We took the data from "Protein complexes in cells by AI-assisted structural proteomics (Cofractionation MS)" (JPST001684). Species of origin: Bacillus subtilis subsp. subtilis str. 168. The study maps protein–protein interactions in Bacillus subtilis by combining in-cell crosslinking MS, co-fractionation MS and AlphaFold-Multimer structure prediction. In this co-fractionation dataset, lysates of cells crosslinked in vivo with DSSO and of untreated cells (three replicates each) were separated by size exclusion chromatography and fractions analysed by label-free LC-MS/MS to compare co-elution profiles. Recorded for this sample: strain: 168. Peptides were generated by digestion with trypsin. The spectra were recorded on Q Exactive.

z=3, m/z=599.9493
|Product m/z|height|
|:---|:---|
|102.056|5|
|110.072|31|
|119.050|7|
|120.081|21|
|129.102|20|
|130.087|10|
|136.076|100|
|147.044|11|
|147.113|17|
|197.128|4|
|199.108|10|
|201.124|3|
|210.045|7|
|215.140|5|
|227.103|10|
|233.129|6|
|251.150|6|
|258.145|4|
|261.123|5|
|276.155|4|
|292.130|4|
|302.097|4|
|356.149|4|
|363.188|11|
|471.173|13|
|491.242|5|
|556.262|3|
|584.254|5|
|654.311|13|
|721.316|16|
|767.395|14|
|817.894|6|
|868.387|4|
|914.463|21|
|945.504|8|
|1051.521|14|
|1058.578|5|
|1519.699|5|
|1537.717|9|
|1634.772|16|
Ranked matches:
* YPEEDLHFLYQSEK - 0.99
Molecular formula: C83H116N18O27
Bond coverage: 10 of 13
Source protein: Uncharacterized metallophosphoesterase-like protein YydB (yydB, Q45600)
Stretches of unproven order: E3-L6
Explained peaks: 136.076 (immonium Y); 110.072 (immonium H); 914.463 (y7); 120.081 (immonium F); 129.102 (y1-H2O); 147.113 (y1); 1634.772 (y13); 721.316 (internal PEEDLH); 1051.521 (y8); 767.395 (y6); 471.173 (internal PEED); 654.311 (y5); 363.188 (y3); 199.108 (internal PE-CO); 227.103 (internal PE); 130.087 (y1-NH3); 1537.717 (y12); 233.129 (a2); 251.150 (internal LH); 817.894 (y13²⁺); 1519.699 (y12-H2O); 261.123 (b2); 102.056 (immonium E); 491.242 (y4); 584.254 (internal PEEDL); 292.130 (internal YQ); 258.145 (y2-H2O); 276.155 (y2)